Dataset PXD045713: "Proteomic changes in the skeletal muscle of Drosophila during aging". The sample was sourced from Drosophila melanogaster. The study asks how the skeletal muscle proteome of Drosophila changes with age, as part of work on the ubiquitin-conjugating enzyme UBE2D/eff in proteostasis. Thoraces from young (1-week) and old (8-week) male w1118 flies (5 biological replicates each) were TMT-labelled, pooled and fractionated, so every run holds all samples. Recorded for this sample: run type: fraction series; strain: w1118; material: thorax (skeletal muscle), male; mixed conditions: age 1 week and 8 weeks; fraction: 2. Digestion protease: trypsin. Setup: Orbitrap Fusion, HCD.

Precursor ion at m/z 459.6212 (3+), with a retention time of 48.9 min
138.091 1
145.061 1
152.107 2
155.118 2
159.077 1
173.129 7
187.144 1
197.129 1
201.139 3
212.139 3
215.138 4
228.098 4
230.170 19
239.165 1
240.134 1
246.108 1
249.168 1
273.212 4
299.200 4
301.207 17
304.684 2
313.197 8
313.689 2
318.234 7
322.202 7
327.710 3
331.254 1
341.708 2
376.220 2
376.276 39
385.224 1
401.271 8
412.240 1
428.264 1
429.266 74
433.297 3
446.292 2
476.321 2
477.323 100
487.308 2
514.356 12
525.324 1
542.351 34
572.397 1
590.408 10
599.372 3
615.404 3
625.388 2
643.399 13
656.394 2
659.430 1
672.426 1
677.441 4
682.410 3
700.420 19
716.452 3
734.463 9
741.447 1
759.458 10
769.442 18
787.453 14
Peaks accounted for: 376.28 -> y1, 477.32 -> y2, 239.17 -> y2++, 590.41 -> y3, 677.44 -> y4, 734.46 -> y5, 301.21 -> b1, 429.27 -> b2, 542.35 -> b3, 643.40 -> b4, 700.42 -> b5, 787.45 -> b6, 572.40 -> y3-H2O, 659.43 -> y4-H2O, 716.45 -> y5-H2O, 412.24 -> b2-NH3, 525.32 -> b3-NH3, 625.39 -> b4-H2O, 682.41 -> b5-H2O, 769.44 -> b6-H2O, 273.21 -> a1, 401.27 -> a2, 514.36 -> a3, 615.40 -> a4, 672.43 -> a5, 759.46 -> a6, 145.06 -> internal GS, 159.08 -> internal TG, 187.14 -> internal LT-CO, 197.13 -> internal LT-H2O, 215.14 -> internal LT, 228.10 -> internal TGS-H2O, 246.11 -> internal TGS, 230.17 -> cleaved tag
Possible peptides:
- (tmt)-AQLTGSITK(tmt) (99%)
Mass error: -1.7 ppm; Explained intensity: 85%; Observed mass: 1375.842 Da